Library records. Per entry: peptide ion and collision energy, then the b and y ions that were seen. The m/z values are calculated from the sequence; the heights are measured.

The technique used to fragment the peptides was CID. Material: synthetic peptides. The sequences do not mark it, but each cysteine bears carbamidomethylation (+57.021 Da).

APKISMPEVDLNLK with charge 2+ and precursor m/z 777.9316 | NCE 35
1408.75  4 "b13"; 1386.77  4 "y12";
1295.67  3 "b12"; 1258.67  29 "y11";
1181.62  3 "b11"; 1145.59  74 "y10";
1068.54  13 "b10"; 1058.56  24 "y9";
953.51  6 "b9"; 927.51  92 "y8";
854.44  3 "b8"; 830.46  2 "y7";
742.41  22 "y13++"; 725.40  3 "b7";
704.88  5 "b13++"; 701.42  5 "y6";
693.89  100 "y12++"; 648.34  3 "b12++";
628.35  53 "b6"; 602.35  6 "y5";
591.32  1 "b11++"; 573.30  1 "y10++";
497.31  9 "b5"; 487.32  16 "y4";
477.26  1 "b9++"; 464.26  1 "y8++";
410.28  22 "b4"; 374.24  4 "y3";
363.20  1 "b7++"; 297.19  7 "b3";
260.20  1 "y2"

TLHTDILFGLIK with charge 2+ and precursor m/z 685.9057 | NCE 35
1224.70  5 "b11"; 1156.67  5 "y10";
1111.61  9 "b10"; 1019.61  22 "y9";
998.53  3 "b9"; 941.51  3 "b8";
918.57  9 "y8"; 803.54  6 "y7";
794.44  3 "b7"; 690.45  1 "y6";
635.38  3 "y11++"; 578.84  100 "y10++";
577.37  5 "y5"; 568.27  4 "b5";
556.31  2 "b10++"; 510.31  2 "y9++";
471.26  1 "b8++"; 453.25  2 "b4";
430.30  3 "y4"; 402.27  1 "y7++";
373.28  1 "y3"; 352.20  6 "b3";
341.18  1 "b6++"; 260.20  3 "y2";
215.14  1 "b2"

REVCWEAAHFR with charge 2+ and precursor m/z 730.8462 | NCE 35
1304.58  45 "y10"; 1286.57  38 "b10";
1175.54  26 "y9"; 1139.51  25 "b9";
1076.47  15 "y8"; 1002.45  66 "b8";
931.41  16 "b7"; 916.44  18 "y7";
860.37  79 "b6"; 731.33  1 "b5";
652.80  22 "y10++"; 643.79  32 "b10++";
601.32  100 "y5"; 588.27  3 "y9++";
570.26  56 "b9++"; 545.25  14 "b4";
538.74  3 "y8++"; 530.28  10 "y4";
501.73  4 "b8++"; 466.21  5 "b7++";
459.25  11 "y3"; 430.69  2 "b6++";
385.22  4 "b3"; 366.17  1 "b5++";
322.19  8 "y2"; 301.16  1 "y5++";
286.15  11 "b2"

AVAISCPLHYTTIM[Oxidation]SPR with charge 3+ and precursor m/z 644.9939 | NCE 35
1491.71  1 "y12"; 1427.74  1 "b13";
1331.68  1 "y11"; 1314.65  1 "b12";
1234.62  1 "y10"; 1213.60  1 "b11";
1121.54  1 "y9"; 1112.56  1 "b10";
984.48  2 "y8"; 949.49  1 "b9";
931.47  2 "y16++"; 879.93  2 "b16++";
831.40  20 "b15++"; 821.42  5 "y7";
812.43  4 "b8"; 787.89  7 "b14++";
720.37  18 "y6"; 714.37  3 "b13++";
699.35  1 "b7"; 666.34  100 "y11++";
657.83  9 "b12++"; 619.32  14 "y5";
617.82  6 "y10++"; 607.31  6 "b11++";
602.30  13 "b6"; 561.27  10 "y9++";
556.78  3 "b10++"; 506.24  17 "y4";
475.25  1 "b9++"; 442.27  10 "b5";
411.21  2 "y7++"; 360.69  3 "y6++";
359.20  7 "y3"; 355.23  18 "b4";
310.17  3 "y5++"; 272.17  8 "y2";
253.62  1 "y4++"; 242.15  20 "b3"

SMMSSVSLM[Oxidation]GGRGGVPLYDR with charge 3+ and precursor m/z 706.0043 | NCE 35
1453.66  10 "b15"; 1354.59  2 "b14";
1297.57  1 "b13"; 1240.55  1 "b12";
1146.60  2 "y11"; 1089.58  1 "y10";
1084.45  2 "b11"; 1032.56  2 "y9";
1027.43  1 "b10"; 971.45  4 "b19++";
970.40  10 "b9"; 949.47  100 "y18++";
883.95  88 "y17++"; 876.46  32 "y8";
840.43  31 "y16++"; 832.40  9 "b17++";
823.37  24 "b8"; 819.44  7 "y7";
796.91  22 "y15++"; 775.86  3 "b16++";
762.41  7 "y6"; 747.38  80 "y14++";
727.33  69 "b15++"; 710.28  3 "b7";
677.80  38 "b14++"; 663.35  83 "y5";
649.29  24 "b13++"; 647.32  21 "y12++";
623.25  18 "b6"; 620.78  33 "b12++";
573.80  15 "y11++"; 566.29  6 "y4";
545.29  6 "y10++"; 524.18  4 "b5";
516.78  3 "y9++"; 453.21  7 "y3";
437.15  3 "b4"; 410.22  3 "y7++";
350.12  5 "b3"; 332.18  26 "y5++";
290.15  2 "y2"; 227.11  2 "y3++";
219.08  5 "b2"

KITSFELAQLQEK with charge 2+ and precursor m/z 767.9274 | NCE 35
1406.75  27 "y12"; 1388.74  18 "b12";
1293.67  100 "y11"; 1259.70  21 "b11";
1192.62  28 "y10"; 1131.64  33 "b10";
1105.59  31 "y9"; 1018.56  36 "b9";
958.52  63 "y8"; 890.50  44 "b8";
829.48  51 "y7"; 819.46  34 "b7";
716.39  74 "y6"; 706.38  60 "b6";
694.87  38 "b12++"; 647.34  16 "y11++";
645.36  48 "y5"; 630.35  5 "b11++";
577.33  25 "b5"; 566.32  13 "b10++";
553.30  18 "y9++"; 517.30  44 "y4";
430.27  8 "b4"; 415.24  5 "y7++";
410.23  7 "b7++"; 404.21  11 "y3";
343.23  6 "b3"; 276.16  12 "y2";
242.19  8 "b2"

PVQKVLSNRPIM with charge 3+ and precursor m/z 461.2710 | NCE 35
1119.66  1 "b10"; 1057.62  1 "y9";
1022.61  1 "b9"; 929.52  12 "y8";
866.51  1 "b8"; 830.46  24 "y7";
752.47  3 "b7"; 717.37  51 "y6";
665.43  3 "b6"; 642.88  66 "y11++";
630.34  27 "y5"; 616.88  40 "b11++";
593.34  100 "y10++"; 560.34  12 "b10++";
552.35  9 "b5"; 529.31  18 "y9++";
516.30  9 "y4"; 511.81  13 "b9++";
465.27  1 "y8++"; 433.76  11 "b8++";
415.73  13 "y7++"; 376.74  5 "b7++";
360.20  7 "y3"; 359.19  5 "y6++";
333.22  12 "b6++"; 325.19  14 "b3";
276.68  29 "b5++"; 263.14  21 "y2";
227.14  2 "b4++"; 197.13  22 "b2";
150.06  9 "y1"